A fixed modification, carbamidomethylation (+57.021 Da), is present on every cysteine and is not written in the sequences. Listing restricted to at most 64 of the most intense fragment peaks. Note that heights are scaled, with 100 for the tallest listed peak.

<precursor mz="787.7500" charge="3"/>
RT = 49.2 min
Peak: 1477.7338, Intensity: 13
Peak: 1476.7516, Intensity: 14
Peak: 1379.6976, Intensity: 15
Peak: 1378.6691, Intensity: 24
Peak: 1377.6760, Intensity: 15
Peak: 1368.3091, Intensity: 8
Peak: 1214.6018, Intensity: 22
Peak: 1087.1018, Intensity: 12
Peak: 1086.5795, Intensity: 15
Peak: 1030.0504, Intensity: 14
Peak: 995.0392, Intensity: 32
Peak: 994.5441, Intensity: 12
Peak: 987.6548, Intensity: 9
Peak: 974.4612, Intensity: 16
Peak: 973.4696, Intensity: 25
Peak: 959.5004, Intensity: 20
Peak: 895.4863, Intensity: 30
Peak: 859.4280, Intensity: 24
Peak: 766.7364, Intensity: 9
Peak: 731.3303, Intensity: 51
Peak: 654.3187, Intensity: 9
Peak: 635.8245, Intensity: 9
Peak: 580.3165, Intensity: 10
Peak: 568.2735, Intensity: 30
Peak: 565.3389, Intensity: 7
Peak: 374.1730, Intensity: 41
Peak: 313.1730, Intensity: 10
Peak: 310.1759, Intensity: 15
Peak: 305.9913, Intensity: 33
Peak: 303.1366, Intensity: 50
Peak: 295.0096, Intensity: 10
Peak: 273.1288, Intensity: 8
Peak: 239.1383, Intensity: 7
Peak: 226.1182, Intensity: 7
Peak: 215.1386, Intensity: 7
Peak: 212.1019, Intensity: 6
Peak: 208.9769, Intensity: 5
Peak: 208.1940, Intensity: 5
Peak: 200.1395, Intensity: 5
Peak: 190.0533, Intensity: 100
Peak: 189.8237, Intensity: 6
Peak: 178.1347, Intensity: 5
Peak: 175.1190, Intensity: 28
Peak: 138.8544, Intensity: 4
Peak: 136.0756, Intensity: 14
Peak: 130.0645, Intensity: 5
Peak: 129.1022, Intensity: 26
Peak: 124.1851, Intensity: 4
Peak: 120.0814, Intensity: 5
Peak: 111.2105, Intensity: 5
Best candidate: [Acetyl]-M[Oxidation]IAAQAKLVYQLNKYYTER
Estimated confidence: secure, 99%
Modified residues: acetylation on the N-terminus and oxidation on M1
Monoisotopic mass: 2360.2199 Da
Matched intensity: 57%
From protein: Protein mab-21-like 2 (MAB21L2, Q9Y586)
Taxon: Homo sapiens
Observed mass: 2360.228 Da
Order not shown by the fragments: A4-L8, Q11-L12, Y16-E18
Fragment matches: 190.0533 is b1 | 731.3303 is y5 | 303.1366 is b2 | 374.1730 is b3 | 568.2735 is y4 | 175.1190 is y1 | 973.4696 is y7 | 1378.6691 is y10 13C | 859.4280 is y6 | 1214.6018 is y9 | 1377.6760 is y10 | 310.1759 is b3-CH4SO | 136.0756 is Imm-Y | 1476.7516 is y11 | 1030.0504 is y17²⁺ | 994.5441 is y16²⁺ | 239.1383 is b2-CH4SO | 200.1395 is int. AK

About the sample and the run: Species: Homo sapiens. Digestion of the proteins employed trypsin. The experiment used HCD for fragmentation.